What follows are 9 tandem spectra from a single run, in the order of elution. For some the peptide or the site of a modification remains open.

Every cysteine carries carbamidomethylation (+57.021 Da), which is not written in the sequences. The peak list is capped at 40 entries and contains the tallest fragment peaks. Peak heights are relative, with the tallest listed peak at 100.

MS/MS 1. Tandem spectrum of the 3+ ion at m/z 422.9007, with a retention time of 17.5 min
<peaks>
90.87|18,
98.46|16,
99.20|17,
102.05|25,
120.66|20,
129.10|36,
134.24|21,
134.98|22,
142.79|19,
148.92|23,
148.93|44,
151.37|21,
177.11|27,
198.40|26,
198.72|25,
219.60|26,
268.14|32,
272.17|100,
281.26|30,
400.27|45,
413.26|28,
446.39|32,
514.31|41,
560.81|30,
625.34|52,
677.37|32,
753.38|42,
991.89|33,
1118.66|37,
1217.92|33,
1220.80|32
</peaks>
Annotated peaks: y2 +PR 272.17 | y3 +K 400.27 | y4 +N 514.31 | b6 753.38 | y5-H2O 625.34 | y9-H2O^2 560.81 | b2-NH3 268.14 | immonium E 102.05
Best hit: QRPIEENKPR (fairly confident)
Formula: C53H91N19O17 | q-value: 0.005

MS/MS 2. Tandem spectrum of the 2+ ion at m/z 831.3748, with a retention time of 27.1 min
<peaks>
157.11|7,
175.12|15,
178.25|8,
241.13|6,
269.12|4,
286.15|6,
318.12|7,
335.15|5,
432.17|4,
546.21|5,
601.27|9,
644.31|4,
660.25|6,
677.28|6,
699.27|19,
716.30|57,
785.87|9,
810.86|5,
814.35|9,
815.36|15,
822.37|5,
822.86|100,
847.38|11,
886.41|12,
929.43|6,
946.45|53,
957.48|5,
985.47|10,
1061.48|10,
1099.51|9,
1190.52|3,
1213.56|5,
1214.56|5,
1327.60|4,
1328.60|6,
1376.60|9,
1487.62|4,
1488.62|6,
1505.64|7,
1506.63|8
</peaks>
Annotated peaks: y1 +R 175.12 | y2 +C 335.15 | y5 +NNN 677.28 | y7 +AV 847.38 | y8 +V 946.45 | y9 +D 1061.48 | y10 +E 1190.52 | y11 +W 1376.60 | y12 +E 1505.64 | b2 +RE 286.15 | b4 +WE 601.27 | b5 +D 716.30 | b6 +V 815.36 | b7 +A 886.41 | b8 +V 985.47 | b9 +N 1099.51 | b10 +N 1213.56 | b11 +N 1327.60 | b12 +C 1487.62 | y1-H2O 157.11 | y2-NH3 318.12 | y3-NH3 432.17 | y4-NH3 546.21 | y5-NH3 660.25 | y8-NH3 929.43 | y12-NH3 1488.62 | b2-NH3 269.12 | b5-NH3 699.27 | a8 957.48 | parent-H2O^2 822.37 | parent-NH3^2 822.86 | b10 isotope 1214.56 | b11 isotope 1328.60 | y12 isotope 1506.63
Best hit: REWEDVAVNNNCR (confident)
Formula: C67H104N24O24S | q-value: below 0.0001

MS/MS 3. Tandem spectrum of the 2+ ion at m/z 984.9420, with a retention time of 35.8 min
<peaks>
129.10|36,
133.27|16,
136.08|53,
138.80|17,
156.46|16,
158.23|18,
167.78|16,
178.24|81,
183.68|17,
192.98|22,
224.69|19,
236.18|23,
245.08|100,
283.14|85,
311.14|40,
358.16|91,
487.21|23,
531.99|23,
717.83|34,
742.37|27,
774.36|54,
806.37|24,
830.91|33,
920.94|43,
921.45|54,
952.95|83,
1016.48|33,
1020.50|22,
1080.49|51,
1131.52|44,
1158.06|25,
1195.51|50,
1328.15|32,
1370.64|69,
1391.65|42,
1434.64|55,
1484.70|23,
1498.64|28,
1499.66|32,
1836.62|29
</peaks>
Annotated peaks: y8 1080.49 | y9 +D 1195.51 | y12 +GM(+15.99)V 1498.64 | y13^2 +L 806.37 | b2 +DE 245.08 | b3 +I 358.16 | b7 774.36 | b10 +DNK 1131.52 | y8-CH4SO 1016.48 | y12-CH4SO 1434.64 | parent-CH4SO^2 952.95 | y12 isotope 1499.66
Best hit: DEILGM(+15.99)VDNKNM(+15.99)WESR (fairly confident)
Formula: C81H129N23O30S2 | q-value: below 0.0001

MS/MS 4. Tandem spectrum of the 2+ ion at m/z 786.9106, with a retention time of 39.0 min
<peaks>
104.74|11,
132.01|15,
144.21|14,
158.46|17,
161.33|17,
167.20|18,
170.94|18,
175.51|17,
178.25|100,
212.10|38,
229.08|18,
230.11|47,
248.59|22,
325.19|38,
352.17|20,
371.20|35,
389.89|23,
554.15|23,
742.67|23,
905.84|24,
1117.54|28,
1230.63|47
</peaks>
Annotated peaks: y3 +HSK 371.20 | y9 1117.54 | y10 +L 1230.63 | b3 +GAT 230.11 | b3-H2O 212.10 | b4-H2O 325.19
Best hit: GATLLDFAYHIHSK (fairly confident)
Formula: C73H109N19O20 | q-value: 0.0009

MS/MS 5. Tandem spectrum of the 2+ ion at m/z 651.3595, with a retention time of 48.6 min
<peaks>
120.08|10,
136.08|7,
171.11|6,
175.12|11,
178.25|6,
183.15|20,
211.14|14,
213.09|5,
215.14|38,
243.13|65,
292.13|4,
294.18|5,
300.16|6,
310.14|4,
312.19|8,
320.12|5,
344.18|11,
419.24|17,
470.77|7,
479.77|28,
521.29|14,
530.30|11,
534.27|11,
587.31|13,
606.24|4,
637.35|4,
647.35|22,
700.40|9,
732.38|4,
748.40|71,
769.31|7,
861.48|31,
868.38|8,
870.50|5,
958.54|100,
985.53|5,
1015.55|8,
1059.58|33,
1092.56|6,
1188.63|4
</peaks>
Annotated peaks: y1 +R 175.12 | y3 +IM 419.24 | y4 +D 534.27 | y5 +I 647.35 | y6 +T 748.40 | y7 +L 861.48 | y8 +P 958.54 | y8^2 479.77 | y9 +T 1059.58 | y9^2 530.30 | y10 +E 1188.63 | b2 +LE 243.13 | b3 +T 344.18 | y8-H2O^2 470.77 | y9-H2O^2 521.29 | b6-H2O 637.35 | a2 215.14 | internal PL-CO 183.15 | internal PL 211.14 | internal TPL-H2O 294.18 | internal TPL 312.19
Best hit: LETPLTIDIMR (confident)
Formula: C57H100N14O18S | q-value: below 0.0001 | Taxon: Prevotella intermedia

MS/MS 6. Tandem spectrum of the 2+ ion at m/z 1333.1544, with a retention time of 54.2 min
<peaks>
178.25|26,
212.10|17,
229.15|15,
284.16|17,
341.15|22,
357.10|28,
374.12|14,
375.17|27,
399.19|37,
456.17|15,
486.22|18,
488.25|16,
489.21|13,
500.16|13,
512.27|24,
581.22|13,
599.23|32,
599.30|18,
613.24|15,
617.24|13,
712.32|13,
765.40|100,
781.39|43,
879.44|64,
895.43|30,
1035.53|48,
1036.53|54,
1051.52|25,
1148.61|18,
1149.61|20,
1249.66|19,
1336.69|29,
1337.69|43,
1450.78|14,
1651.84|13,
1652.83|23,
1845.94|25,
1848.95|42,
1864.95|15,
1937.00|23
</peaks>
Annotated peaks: y6 765.40 | y7 +N 879.44 | y9 +GV 1035.53 | y10 +L 1148.61 | y11 +T 1249.66 | y12 +S 1336.69 | y15 +SDI 1651.84 | y17-H2O 1845.94 | b6-NH3 599.23 | internal PNY 375.17 | internal PNYL 488.25 | internal NPNY 489.21 | y9 isotope 1036.53 | y10 isotope 1149.61 | y12 isotope 1337.69 | y15 isotope 1652.83
Best hit: IENDGSVSP(+15.99)VSDISTLGVNPNYLMK (fairly confident)
Formula: C114H185N29O42S

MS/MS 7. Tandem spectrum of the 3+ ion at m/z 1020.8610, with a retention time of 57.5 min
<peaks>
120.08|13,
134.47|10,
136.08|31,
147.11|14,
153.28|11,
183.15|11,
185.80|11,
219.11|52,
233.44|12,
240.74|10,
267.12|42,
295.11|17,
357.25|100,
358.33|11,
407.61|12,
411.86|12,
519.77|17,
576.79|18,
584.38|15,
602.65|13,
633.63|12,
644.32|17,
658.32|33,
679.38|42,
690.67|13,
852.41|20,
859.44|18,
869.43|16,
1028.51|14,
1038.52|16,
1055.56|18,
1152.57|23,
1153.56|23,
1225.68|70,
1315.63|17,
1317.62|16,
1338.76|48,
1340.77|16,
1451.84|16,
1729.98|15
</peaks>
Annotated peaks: y1 +K 147.11 | y3 +PL 357.25 | y5 +NI 584.38 | y10 1055.56 | y12 +GL 1225.68 | y13 +I 1338.76 | y14 +I 1451.84 | b2 +YM 295.11 | b7 859.44 | a2 267.12 | internal PPKLEN 679.38 | immonium F 120.08 | immonium Y 136.08
Best hit: YMPPKLENPFDNYIIGLDEGAVNIPLK (tentative) / YMPPKLENPFDNYILGLDEGAVNIPLK (tentative)

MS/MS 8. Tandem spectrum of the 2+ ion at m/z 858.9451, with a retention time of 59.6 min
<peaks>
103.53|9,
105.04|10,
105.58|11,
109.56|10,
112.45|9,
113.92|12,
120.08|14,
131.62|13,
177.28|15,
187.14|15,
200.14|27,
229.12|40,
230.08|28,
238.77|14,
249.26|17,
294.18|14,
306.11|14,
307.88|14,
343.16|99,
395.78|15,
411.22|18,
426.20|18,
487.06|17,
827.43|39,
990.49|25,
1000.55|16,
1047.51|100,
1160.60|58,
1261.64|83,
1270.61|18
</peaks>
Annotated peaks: y2 +FK 294.18 | y7 827.43 | y8 +Y 990.49 | y9 +G 1047.51 | y10 +L 1160.60 | y11 +T 1261.64 | b2 +LD 229.12 | b3 +N 343.16 | internal DN 230.08 | immonium F 120.08
Best hit: LDNITLGYSFADLFK (confident)
Formula: C81H121N17O24 | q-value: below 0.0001

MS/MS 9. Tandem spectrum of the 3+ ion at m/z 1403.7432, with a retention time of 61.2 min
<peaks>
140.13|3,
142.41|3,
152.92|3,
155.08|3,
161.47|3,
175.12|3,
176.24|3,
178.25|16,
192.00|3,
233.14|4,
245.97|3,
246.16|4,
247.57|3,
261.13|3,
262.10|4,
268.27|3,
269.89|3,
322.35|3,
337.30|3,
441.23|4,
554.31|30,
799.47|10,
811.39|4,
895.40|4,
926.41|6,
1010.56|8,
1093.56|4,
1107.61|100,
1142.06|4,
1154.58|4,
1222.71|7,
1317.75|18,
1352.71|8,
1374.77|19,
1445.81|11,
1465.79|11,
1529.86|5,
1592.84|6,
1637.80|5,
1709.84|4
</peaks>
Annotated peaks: y1 +R 175.12 | y2 +A 246.16 | y7 799.47 | y9 +PN 1010.56 | y10 +P 1107.61 | y10^2 554.31 | y12 +PI 1317.75 | y13 +G 1374.77 | y14 +A 1445.81 | y15 +M(+15.99) 1592.84 | b12 1352.71 | b13 +L 1465.79 | b8-NH3 895.40 | b10-H2O 1093.56 | internal GP 155.08 | internal LM(+15.99) 261.13 | internal EPTL 441.23
Best hit: NEPTLEDLKAQILPSGVNDQLDLLM(+15.99)AGPIPPNPTELIAR (fairly confident)
Formula: C185H306N48O61S | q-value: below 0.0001

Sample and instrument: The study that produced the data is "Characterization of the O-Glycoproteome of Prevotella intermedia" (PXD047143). Source species: Prevotella intermedia ATCC 25611 = DSM 20706. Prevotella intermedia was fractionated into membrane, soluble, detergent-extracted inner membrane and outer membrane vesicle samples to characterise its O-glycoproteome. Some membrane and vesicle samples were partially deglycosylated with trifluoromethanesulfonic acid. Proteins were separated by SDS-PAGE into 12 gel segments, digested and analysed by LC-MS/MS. Experimental condition: strain: ATCC 25611. Proteins were digested with trypsin. Instrument for these spectra: Orbitrap Fusion Lumos.